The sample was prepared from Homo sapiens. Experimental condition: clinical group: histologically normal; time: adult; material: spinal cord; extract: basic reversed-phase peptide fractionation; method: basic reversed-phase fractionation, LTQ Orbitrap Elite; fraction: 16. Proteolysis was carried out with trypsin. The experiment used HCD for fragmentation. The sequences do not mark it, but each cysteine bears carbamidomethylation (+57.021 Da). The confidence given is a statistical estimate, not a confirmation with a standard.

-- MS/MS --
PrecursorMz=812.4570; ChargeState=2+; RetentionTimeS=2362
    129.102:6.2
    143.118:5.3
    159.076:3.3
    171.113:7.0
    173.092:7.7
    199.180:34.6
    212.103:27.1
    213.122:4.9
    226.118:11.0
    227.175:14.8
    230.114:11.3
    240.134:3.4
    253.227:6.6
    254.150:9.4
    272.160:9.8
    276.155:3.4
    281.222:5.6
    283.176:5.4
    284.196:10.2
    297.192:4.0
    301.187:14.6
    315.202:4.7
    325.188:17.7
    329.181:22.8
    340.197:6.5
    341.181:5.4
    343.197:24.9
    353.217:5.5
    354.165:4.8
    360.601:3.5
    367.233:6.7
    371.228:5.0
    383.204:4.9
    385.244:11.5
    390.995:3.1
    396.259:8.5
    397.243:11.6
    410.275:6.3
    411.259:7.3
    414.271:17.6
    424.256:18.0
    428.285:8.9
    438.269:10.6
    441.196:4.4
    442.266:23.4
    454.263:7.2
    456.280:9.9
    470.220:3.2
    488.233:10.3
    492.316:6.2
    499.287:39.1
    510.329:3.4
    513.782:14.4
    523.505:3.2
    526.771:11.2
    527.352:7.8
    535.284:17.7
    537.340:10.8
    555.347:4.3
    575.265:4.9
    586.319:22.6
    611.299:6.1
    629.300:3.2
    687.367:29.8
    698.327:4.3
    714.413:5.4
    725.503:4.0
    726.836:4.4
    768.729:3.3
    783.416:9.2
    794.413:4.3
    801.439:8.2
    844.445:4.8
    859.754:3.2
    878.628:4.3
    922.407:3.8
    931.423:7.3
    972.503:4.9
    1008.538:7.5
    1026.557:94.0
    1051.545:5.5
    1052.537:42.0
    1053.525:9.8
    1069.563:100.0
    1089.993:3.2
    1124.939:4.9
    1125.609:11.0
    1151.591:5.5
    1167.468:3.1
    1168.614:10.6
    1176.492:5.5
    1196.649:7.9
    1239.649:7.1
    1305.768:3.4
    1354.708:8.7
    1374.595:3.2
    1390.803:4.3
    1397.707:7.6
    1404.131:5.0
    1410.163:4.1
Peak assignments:
* 1069.563 = y10
* 1052.537 = y10-17
* 499.287 = y5
* 199.180 = a2
* 687.367 = y7
* 212.103 = internal GTA-18
* 343.197 = internal IGTA
* 329.181 = internal GTAV
* 586.319 = y6
* 535.284 = y10(2+)
* 325.188 = internal VPQ
* 227.175 = b2
* 301.187 = y3
* 385.244 = b4
* 230.114 = internal GTA
* 526.771 = y10-17(2+)
* 226.118 = internal PQ
* 537.340 = b6-18
* 438.269 = b5-18
* 284.196 = b3
* 456.280 = b5
* 272.160 = internal IGT
* 254.150 = internal IGT-18
* 428.285 = a5
* 527.352 = a6
* 173.092 = internal TA
* 171.113 = internal IG
* 367.233 = b4-18
* 129.102 = y1-18
* 1051.545 = y10-18
* 283.176 = y3-18
* 143.118 = internal IG-28
* 383.204 = internal PQR(+0.98)
* 972.503 = y9
* 844.445 = y8
* 555.347 = b6
* 159.076 = internal GT
Rank 1: LIGTAVPQR(+0.98)TSPTGPK
How sure: good
Competing matches: LIGTAVPQ(+0.98)RTSPTGPK [speculative]
Same sequence; the site is what is uncertain.
Mass error: +0.2 ppm | Bond coverage: 11 of 15 | Protein: Microtubule-associated protein RP/EB family member 3 (MAPRE3, Q9UPY8) | Position in protein: 152-167 | Species: Homo sapiens | Neutral mass: 1622.899 Da | Stretches of unproven order: P12-T13, G14-K16